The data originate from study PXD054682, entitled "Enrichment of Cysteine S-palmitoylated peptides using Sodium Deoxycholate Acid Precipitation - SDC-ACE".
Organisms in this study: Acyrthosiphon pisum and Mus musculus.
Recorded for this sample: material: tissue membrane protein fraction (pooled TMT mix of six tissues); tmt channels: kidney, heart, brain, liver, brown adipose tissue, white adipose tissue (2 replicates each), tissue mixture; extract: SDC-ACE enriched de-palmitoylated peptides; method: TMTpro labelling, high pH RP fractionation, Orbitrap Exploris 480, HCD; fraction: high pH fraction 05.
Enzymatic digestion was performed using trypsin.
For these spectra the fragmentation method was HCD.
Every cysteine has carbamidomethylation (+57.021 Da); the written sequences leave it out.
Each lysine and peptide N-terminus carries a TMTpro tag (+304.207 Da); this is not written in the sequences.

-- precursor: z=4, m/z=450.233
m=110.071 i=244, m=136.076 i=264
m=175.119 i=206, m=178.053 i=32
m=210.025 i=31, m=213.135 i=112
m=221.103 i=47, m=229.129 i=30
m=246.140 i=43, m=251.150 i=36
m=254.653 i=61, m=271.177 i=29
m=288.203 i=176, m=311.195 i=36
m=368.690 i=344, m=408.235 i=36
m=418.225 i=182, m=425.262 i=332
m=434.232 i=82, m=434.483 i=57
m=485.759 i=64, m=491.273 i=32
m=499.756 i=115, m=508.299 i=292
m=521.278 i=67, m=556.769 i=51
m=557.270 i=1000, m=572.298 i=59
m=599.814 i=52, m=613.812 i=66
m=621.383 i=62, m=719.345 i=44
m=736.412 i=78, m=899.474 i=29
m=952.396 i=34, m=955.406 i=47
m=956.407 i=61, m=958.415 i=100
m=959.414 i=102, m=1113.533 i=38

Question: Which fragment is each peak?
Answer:
imm. H 110.071
imm. Y 136.076
y1 175.119
y3^2+ 213.135
y5^3+ 229.129
int. HL 251.150
y2-17 271.177
y2 288.203
b3^2+ 368.690
y3-17 408.235
b4^2+ 418.225
y3 425.262
precursor-64^4+ 434.232
precursor-64^4+ isotope 434.483
b5^2+ 499.756
y4-64 508.299
b6^2+ 557.270
y4 572.298
b7^2+ 613.812
y5-64 621.383
b3-17 719.345
y6-64 736.412
y7-64 899.474
b6 1113.533

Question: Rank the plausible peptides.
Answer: RCDVYDIM(ox)HLR
How sure: 99%

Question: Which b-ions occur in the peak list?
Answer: b3, b4, b5, b6 and b7.